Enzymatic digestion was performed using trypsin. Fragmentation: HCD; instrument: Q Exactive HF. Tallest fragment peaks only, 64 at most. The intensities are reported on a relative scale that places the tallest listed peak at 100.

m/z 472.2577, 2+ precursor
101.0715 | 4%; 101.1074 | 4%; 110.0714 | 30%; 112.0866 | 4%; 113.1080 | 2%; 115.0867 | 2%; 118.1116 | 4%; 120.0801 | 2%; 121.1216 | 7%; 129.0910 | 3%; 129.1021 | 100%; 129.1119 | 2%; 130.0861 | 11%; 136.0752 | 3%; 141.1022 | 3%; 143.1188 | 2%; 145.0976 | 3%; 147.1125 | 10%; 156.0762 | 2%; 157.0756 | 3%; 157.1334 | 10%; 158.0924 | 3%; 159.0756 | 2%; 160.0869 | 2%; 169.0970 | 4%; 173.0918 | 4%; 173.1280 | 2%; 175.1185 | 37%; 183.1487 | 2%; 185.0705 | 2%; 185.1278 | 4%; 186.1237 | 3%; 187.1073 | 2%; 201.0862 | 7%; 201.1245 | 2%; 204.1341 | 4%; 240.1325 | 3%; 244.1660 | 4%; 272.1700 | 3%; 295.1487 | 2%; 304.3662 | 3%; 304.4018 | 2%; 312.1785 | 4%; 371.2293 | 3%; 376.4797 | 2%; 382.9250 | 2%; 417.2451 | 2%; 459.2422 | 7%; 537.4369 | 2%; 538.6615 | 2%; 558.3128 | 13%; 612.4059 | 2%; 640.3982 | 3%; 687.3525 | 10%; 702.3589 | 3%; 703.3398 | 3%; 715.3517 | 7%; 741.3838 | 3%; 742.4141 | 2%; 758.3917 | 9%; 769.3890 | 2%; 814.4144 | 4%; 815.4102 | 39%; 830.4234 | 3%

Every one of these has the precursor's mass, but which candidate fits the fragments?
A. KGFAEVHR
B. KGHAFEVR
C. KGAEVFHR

Choice C, KGAEVFHR.

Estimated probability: 0.99
Peak assignments: a1 101.1074, imm. H 110.0714, imm. R-NH3 112.0866, imm. F 120.0801, imm. R 129.1119, y1-NH3 158.0924, b2-NH3 169.0970, y1 175.1185, b2 186.1237, b3-NH3 240.1325, y2-NH3 295.1487, y2 312.1785, y3 459.2422, y4 558.3128, y5 687.3525, y6 758.3917, b7 769.3890, y7 815.4102